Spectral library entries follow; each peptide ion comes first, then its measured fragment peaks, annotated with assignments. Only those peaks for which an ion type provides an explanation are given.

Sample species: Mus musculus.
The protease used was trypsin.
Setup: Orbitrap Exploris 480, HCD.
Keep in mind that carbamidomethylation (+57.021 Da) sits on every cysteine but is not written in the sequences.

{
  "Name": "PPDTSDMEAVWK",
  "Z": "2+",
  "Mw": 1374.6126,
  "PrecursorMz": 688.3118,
  "m_z": [129.101, 130.086, 147.112, 159.092, 310.140, 316.162, 333.192, 432.259, 613.242, 639.786, 873.319, 944.370, 965.436, 1043.434, 1066.486, 1181.492, 1278.549],
  "intensity": [0.28, 0.19, 0.40, 0.75, 0.12, 0.20, 1.00, 0.21, 0.22, 0.46, 0.35, 0.66, 0.13, 0.89, 0.20, 0.28, 0.35],
  "annotation": ["y1-H2O", "y1-NH3", "y1", "Imm-W", "b3", "y2-NH3", "y2", "y3", "b6", "y11 2+", "b8", "b9", "y8", "b10", "y9", "y10", "y11"]
}
Confidence: near certain